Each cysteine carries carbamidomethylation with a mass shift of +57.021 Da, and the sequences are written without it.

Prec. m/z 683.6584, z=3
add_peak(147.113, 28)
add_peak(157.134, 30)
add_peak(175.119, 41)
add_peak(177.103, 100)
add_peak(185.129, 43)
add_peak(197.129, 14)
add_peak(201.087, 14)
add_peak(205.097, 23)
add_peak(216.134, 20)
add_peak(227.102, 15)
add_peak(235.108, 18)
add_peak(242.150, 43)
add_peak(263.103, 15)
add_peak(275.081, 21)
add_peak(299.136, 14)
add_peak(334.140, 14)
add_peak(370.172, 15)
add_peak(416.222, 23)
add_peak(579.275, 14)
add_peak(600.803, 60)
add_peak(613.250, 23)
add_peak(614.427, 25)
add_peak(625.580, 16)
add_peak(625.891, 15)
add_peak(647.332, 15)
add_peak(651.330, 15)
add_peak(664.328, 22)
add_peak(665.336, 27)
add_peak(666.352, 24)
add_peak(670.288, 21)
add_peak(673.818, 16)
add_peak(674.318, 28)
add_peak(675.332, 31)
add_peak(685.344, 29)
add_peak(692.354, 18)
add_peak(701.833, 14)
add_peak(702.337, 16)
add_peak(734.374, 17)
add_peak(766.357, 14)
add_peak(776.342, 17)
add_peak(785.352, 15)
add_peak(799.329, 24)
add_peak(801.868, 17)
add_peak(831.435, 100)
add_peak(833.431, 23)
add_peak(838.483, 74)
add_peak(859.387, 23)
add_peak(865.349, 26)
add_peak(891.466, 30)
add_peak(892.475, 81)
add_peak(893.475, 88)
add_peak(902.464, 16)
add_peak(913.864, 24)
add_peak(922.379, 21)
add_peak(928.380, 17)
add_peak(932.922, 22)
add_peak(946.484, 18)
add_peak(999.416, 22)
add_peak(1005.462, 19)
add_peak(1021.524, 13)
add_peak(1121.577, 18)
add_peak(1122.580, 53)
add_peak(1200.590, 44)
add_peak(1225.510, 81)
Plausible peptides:
* IAFDAESDPSNAPGSGTEKR, 0.99
Calculated monoisotopic mass: 2047.9447 Da
Precursor error: +4.2 ppm
Bond coverage: 10 of 19
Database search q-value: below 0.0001
Protein: Engulfment and cell motility protein 2 (ELMO2, Q96JJ3)
Organism: Homo sapiens
Stretches of unproven order: I1-A2, S7-D8, P9-N11, G14-K19
Fragment matches:
y1 +R: 175.119
y7: 734.374
y8 +P: 831.435
y8²⁺: 416.222
y9 +A: 902.464
y12 +PSN: 1200.590
y12²⁺: 600.803
y14²⁺ +SD: 701.833
y15²⁺ +E: 766.357
y16²⁺ +A: 801.868
y17²⁺ +D: 859.387
y18²⁺ +F: 932.922
b2 +IA: 185.129
a2: 157.134
internal PSN: 299.136
internal AFD: 334.140
internal PSNA: 370.172
y14²⁺ iso1: 702.337
Probable second peptide in the scan: GFNCESKPEAEETCFDK, 3+, precursor 683.29. Ions: y1 147.113, b2 205.097, y5 670.288, y6 799.329, y8 999.416, y10 1225.510

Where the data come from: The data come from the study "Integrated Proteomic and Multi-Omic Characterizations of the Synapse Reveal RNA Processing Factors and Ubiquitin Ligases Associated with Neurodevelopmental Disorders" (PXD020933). Species in the dataset: Homo sapiens and Mus musculus. PSD fractionation (sucrose/Triton/deoxycholate) or antibody immunoprecipitation from cortex lysate; SDS-PAGE, gel slices trypsin-digested, peptides extracted, stage-tip desalting; nanoLC (EASY-nLC1200) on Q Exactive Plus Orbitrap. Digestion was done with trypsin. Precursors were fragmented using HCD.